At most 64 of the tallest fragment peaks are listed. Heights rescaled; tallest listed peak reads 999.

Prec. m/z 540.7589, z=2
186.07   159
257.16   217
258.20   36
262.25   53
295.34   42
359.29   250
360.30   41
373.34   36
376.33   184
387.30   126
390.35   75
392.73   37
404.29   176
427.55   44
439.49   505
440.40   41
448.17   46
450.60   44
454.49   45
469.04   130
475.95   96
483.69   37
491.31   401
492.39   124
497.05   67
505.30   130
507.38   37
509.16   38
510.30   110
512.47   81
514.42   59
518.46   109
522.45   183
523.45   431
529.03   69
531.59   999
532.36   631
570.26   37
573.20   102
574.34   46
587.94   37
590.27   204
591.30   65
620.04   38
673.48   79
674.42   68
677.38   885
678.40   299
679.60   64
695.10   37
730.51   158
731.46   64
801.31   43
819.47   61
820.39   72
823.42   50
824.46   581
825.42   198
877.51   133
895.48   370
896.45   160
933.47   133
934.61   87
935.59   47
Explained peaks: 262.25 = y2 +DK, 390.35 = y3 +Q, 491.31 = y4 +T, 677.38 = y5 +W, 824.46 = y6 +F, 895.48 = y7 +A, 505.30 = y8^2 +N, 186.07 = b2 +AN, 257.16 = b3 +A, 404.29 = b4 +F, 590.27 = b5 +W, 819.47 = b7 +TQ, 877.51 = y7-18, 387.30 = b4-17, 573.20 = b5-17, 673.48 = b6-18, 531.59 = prec-18^2, 492.39 = y4 M+1, 574.34 = b5-17 M+1, 591.30 = b5 M+1, 678.40 = y5 M+1, 825.42 = y6 M+1, 896.45 = y7 M+1
Suggested sequence: ANAFWTQDK
Match probability: 0.99
Monoisotopic mass: 1079.5036 Da; Mass error: -0.3 ppm; Explained intensity: 56%; Observed mass: 1079.503 Da; Stretches of unproven order: D8-K9

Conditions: The study's record names Bathymodiolus thermophilus and Bathymodiolus azoricus. Conditions of this sample: material: gill tissue. Proteins were digested with trypsin. Fragments were measured at unit resolution, so match them within 0.5 m/z.